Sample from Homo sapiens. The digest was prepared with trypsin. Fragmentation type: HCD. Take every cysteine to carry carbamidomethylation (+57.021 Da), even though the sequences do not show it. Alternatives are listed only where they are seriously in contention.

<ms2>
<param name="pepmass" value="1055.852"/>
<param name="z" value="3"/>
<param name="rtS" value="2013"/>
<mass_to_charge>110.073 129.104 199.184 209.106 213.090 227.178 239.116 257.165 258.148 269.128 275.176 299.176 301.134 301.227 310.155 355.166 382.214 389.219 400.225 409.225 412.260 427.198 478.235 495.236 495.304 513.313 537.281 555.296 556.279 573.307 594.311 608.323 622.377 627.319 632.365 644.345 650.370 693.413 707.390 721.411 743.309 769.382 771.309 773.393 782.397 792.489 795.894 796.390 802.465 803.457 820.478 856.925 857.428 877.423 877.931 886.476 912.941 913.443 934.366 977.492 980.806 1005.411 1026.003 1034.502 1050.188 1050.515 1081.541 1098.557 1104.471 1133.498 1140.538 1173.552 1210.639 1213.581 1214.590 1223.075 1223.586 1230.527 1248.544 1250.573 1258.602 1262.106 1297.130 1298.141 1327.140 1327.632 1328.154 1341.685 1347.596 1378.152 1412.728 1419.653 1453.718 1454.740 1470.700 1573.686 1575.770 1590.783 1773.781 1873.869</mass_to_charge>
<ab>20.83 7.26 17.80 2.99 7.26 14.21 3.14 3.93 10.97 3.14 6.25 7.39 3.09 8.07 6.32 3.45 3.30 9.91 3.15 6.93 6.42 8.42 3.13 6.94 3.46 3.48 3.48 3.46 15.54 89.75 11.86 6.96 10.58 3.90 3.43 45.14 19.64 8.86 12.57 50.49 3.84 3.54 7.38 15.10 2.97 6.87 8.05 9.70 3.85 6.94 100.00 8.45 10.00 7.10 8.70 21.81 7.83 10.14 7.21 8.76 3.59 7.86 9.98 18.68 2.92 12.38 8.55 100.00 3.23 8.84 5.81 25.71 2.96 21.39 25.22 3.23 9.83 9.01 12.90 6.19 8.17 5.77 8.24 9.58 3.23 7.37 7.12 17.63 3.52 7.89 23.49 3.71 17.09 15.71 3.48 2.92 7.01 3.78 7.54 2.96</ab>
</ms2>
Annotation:
| m/z | ion |
|---|---|
| 275.176 | y2 +QK |
| 389.219 | y3 +N |
| 573.307 | y5 +PS |
| 644.345 | y6 +A |
| 773.393 | y7 +E |
| 886.476 | y8 +I |
| 1098.557 | y10 +PD |
| 1213.581 | y11 +D |
| 1341.685 | y12 +K |
| 1412.728 | y13 +A |
| 1575.770 | y14 +Y |
| 856.925 | y15 2+ +H |
| 1173.552 | y20 2+ |
| 1223.075 | y21 2+ +V |
| 1258.602 | y22 2+ +A |
| 1327.140 | y23 2+ +H |
| 227.178 | b2 +IL |
| 412.260 | b4 +GQ |
| 513.313 | b5 +T |
| 650.370 | b6 +H |
| 721.411 | b7 +A |
| 820.478 | b8 +V |
| 1453.718 | b13 |
| 1590.783 | b14 +H |
| 795.894 | b14 2+ |
| 877.423 | b15 2+ +Y |
| 912.941 | b16 2+ +A |
| 1034.502 | b18 2+ +KD |
| 1140.538 | b20 2+ +PD |
| 1297.130 | b23 2+ +IEA |
| 129.104 | y1-H2O |
| 257.165 | y2-H2O |
| 258.148 | y2-NH3 |
| 555.296 | y5-H2O |
| 556.279 | y5-NH3 |
| 627.319 | y6-NH3 |
| 1081.541 | y10-NH3 |
| 495.304 | b5-H2O |
| 632.365 | b6-H2O |
| 802.465 | b8-H2O |
| 803.457 | b8-NH3 |
| 1026.003 | b18-NH3 2+ |
| 199.184 | a2 |
| 622.377 | a6 |
| 693.413 | a7 |
| 1050.188 | precursor-NH3 3+ |
| 209.106 | int HA |
| 213.090 | int DP |
| 239.116 | int TH |
| 299.176 | int LGQ |
| 301.134 | int HY |
| 310.155 | int THA |
| 400.225 | int LGQT |
| 409.225 | int THAV |
| 427.198 | int PSNQ |
| 478.235 | int YAKD |
| 771.309 | int PYEEDH |
| 110.073 | immonium H |
| 796.390 | b14 2+ isotope |
| 857.428 | y15 2+ isotope |
| 877.931 | b15 2+ isotope |
| 913.443 | b16 2+ isotope |
| 1214.590 | y11 isotope |
| 1327.632 | y23 2+ isotope |
Sequence: ILGQTHAVPYEEDHYAKDPDIEAPSNQK (very high)
Modified residues: none | Explained intensity: 80% | Protein match: Sterile alpha motif domain-containing protein 7 (SAMD7, Q7Z3H4) | Neutral mass: 3164.534 Da | Order taken from the database: G3-Q4, P9-D13, P19-D20, P24-S25, Q27-K28